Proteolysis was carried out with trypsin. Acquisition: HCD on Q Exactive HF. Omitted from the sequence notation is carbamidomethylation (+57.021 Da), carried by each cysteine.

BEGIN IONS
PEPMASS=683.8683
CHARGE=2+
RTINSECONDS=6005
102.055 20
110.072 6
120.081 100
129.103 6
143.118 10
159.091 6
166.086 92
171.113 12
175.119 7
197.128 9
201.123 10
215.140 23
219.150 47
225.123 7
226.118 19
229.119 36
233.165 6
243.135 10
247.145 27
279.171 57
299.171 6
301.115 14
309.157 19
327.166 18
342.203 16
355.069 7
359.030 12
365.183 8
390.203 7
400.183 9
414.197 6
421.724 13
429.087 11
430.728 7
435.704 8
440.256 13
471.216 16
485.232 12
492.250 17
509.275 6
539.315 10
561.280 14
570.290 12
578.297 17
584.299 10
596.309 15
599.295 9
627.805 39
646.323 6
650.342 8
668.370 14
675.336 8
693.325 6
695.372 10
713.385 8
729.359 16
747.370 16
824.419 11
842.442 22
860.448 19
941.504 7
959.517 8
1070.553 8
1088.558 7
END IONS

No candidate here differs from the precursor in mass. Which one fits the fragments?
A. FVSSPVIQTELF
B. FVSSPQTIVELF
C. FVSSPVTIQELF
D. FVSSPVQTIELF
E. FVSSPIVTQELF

Option B: FVSSPQTIVELF. Per candidate, the matched b and y ions number 5 for A, 8 for B, 5 for C, 5 for D and 5 for E.

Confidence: 0.99
Ion assignments:
102.055 imm. E
120.081 imm. F
166.086 y1
197.128 int TI-H2O
201.123 int VE-CO
215.140 int TI
219.150 a2
225.123 int EL-H2O
226.118 int PQ
229.119 int VE
243.135 int EL
247.145 b2
279.171 y2
309.157 int PQT-H2O
327.166 int PQT
342.203 int IVE
390.203 y3-H2O
400.183 int SSPQ
414.197 int SPQT
646.323 b6
729.359 b7-H2O
747.370 b7
842.442 b8-H2O
860.448 b8
941.504 b9-H2O
959.517 b9
1070.553 b10-H2O
1088.558 b10